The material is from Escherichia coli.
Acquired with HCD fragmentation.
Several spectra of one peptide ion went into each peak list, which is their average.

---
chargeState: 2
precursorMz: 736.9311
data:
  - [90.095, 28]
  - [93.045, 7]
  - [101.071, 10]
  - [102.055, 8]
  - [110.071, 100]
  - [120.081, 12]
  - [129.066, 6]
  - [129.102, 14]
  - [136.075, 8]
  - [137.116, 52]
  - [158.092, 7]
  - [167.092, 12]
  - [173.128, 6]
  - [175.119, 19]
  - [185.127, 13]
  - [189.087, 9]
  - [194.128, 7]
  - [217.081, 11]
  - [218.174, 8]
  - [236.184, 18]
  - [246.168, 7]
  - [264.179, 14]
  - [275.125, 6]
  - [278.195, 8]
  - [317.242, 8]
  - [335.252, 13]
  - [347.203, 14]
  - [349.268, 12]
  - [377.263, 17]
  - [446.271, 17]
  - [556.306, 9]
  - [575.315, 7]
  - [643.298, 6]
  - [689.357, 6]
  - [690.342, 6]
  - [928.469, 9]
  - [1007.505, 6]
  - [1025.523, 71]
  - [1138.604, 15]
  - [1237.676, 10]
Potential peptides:
1) VK(+8.01)VLPSGVESNVAR(+10.01)	probable
Mods: a heavy SILAC label on K2 and a heavy SILAC label on R14; Chemical formula: C51[13C]12H111N13[15N]6O20; Monoisotopic mass: 1471.8477 Da; Bond coverage: 6 of 13; Source protein: Sulfate adenylyltransferase subunit 1 (cysN, P23845); Location: 278-291; Organism: Escherichia coli; Order taken from the database: V1-K2, S6-E9, S10-A13
Ions assigned: imm(E) (102.06) | y1 (185.13) | b2-18 (218.17) | b2 (236.18) | b3-18 (317.24) | b3 (335.25) | K(+8.01)VL internal (349.27) | y5 (556.31) | y9 (928.47) | y10-18 (1007.51) | y10 (1025.52) | y11 (1138.60) | y12 (1237.68)